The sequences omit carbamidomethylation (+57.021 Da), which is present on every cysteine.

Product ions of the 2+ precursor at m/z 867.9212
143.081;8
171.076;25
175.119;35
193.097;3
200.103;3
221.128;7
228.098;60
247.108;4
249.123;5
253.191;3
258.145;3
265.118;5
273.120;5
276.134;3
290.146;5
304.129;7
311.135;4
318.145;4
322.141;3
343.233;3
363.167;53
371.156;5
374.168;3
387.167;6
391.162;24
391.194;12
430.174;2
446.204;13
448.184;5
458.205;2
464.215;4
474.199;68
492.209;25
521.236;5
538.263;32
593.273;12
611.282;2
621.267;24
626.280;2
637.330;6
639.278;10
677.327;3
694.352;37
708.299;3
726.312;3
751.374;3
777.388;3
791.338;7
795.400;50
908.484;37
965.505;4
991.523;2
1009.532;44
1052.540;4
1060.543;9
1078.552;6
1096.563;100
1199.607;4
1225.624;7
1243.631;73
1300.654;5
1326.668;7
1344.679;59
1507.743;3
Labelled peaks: 1096.563 is y10, 1243.631 is y11, 474.199 is b5-H2O, 228.098 is b3, 1344.679 is y12, 363.167 is a4, 795.400 is y7, 1009.532 is y9, 694.352 is y6, 908.484 is y8, 175.119 is y1, 538.263 is y4, 492.209 is b5, 171.076 is b2, 391.162 is b4, 621.267 is b6-H2O, 391.194 is y3, 639.278 is b6, 143.081 is a2, 1225.624 is y11-H2O, 221.128 is int TF-CO, 304.129 is int GYT-H2O, 1326.668 is y12-H2O, 1078.552 is y10-H2O, 637.330 is y5, 521.236 is y4-NH3, 290.146 is y2, 265.118 is int YT, 273.120 is y2-NH3, 249.123 is int TF, 464.215 is a5, 247.108 is int YT-H2O, 374.168 is y3-NH3, 200.103 is a3, 258.145 is int TGV, 708.299 is b7-H2O, 726.312 is b7, 1507.743 is y13, 322.141 is int GYT, 777.388 is y7-H2O, 677.327 is y6-NH3, 991.523 is y9-H2O, 611.282 is a6
Proposed sequence: (+26.02)-SGGYTFSTLTGVFTDR
Conf.: 90%
Error: +1.0 ppm | Explained intensity: 89% | Backbone bonds with an ion: 14 of 15 | Protein match: T9SS type A sorting domain-containing protein (Fjoh_3108, A5FF99) | Residues: 168-183 | Species: Flavobacterium johnsoniae | Order not shown by the fragments: S1-G2

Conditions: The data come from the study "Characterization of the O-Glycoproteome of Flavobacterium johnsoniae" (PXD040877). Organism(s): Flavobacterium johnsoniae UW101. The sample: strain: UW101; extract: SDS-PAGE gel bands, trypsin digest. The proteins were cleaved with trypsin. What were the spectra measured on? Orbitrap Fusion Lumos.